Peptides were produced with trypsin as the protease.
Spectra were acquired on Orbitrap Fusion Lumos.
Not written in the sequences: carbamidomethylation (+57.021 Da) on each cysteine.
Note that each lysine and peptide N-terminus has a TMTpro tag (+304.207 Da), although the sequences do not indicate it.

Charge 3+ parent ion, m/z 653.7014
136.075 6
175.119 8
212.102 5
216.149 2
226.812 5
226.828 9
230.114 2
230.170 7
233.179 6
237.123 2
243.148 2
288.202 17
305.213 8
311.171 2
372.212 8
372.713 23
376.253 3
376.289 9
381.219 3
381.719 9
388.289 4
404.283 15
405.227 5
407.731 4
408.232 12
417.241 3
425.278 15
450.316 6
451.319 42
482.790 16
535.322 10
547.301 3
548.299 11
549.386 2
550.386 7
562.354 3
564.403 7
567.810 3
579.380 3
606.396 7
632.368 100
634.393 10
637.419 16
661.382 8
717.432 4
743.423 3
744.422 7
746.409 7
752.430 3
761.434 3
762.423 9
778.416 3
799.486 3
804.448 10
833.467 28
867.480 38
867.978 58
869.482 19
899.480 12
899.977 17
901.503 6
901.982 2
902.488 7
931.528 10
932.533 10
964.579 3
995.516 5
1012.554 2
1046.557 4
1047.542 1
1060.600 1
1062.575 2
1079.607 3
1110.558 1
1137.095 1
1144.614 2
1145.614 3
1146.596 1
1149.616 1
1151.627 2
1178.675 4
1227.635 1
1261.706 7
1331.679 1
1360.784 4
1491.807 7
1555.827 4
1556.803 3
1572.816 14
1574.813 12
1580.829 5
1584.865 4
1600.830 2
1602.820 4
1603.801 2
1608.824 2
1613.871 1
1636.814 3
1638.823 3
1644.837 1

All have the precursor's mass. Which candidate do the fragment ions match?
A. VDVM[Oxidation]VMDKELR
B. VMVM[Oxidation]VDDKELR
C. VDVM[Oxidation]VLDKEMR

Selected: B, VMVM[Oxidation]VDDKELR. b and y ions matched in the spectrum: 11 for A, 15 for B and 4 for C.

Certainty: very strong, 99%
Matched peaks: 175.119 = y1 | 288.202 = y2 | 417.241 = y3 | 425.278 = y4++ | 964.579 = y5 | 482.790 = y5++ | 1079.607 = y6 | 1178.675 = y7 | 1555.827 = y10 | 778.416 = y10++ | 404.283 = b1 | 535.322 = b2 | 634.393 = b3 | 995.516 = b6 | 1110.558 = b7 | 1062.575 = y6-NH3 | 1261.706 = y8-CH4SO | 1360.784 = y9-CH4SO | 746.409 = y10-CH4SO++ | 717.432 = b4-CH4SO | 931.528 = b6-CH4SO | 1046.557 = b7-CH4SO | 376.289 = a1 | 606.396 = a3 | 632.368 = precursor-CH4SO+++ | 305.213 = cleaved tag
Likely also present: GGEITAVQTYSVK/3 at m/z 654.38, with 451.319 = y1 | 548.299 = b3 | 550.386 = y2 | 637.419 = y3 | 661.382 = b4 | 833.467 = b6 | 932.533 = b7 | 1060.600 = b8